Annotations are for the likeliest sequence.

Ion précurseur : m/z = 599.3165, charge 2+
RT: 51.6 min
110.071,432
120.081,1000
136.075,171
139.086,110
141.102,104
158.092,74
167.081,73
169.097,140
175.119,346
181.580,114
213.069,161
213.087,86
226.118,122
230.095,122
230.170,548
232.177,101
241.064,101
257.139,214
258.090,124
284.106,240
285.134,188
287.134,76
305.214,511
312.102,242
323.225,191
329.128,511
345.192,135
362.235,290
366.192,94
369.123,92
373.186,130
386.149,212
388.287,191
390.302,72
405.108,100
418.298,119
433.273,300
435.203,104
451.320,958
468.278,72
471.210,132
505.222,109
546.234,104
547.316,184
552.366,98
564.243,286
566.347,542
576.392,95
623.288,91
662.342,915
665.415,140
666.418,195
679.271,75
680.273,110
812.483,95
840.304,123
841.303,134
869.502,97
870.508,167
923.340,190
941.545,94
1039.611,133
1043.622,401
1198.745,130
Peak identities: y1 +K[+304.2071] = 451.320, y2 +D = 566.347, y3 +V = 665.415, y4 +F = 812.483, y5 +G = 869.502, b2 +C[+57.0215]P = 258.090, b3 +A = 329.128, b4 +G = 386.149, a2 = 230.095, internal PAG = 226.118, internal PAGF = 373.186, immonium F = 120.081, whole tag = 305.214
First choice: C[+57.0215]PAGFVDK[+304.2071] - 0.99
PTMs: carbamidomethylation on C1 and a TMTpro tag on K8 | Theoretical neutral mass: 1196.6184 Da | Share of listed intensity explained: 34% | Backbone bonds with an ion: 6 of 7 | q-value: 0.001 | Observed mass: 1196.618 Da

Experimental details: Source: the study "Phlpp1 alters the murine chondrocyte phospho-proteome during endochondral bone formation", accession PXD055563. The sample derives from Mus musculus. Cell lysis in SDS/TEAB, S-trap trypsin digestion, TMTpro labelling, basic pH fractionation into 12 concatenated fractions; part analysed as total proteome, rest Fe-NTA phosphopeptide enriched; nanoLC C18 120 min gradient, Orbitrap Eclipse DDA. Recorded for this sample: material: chondrocytes; extract: total protein (unenriched); fraction: 07. The peptides result from digestion with trypsin.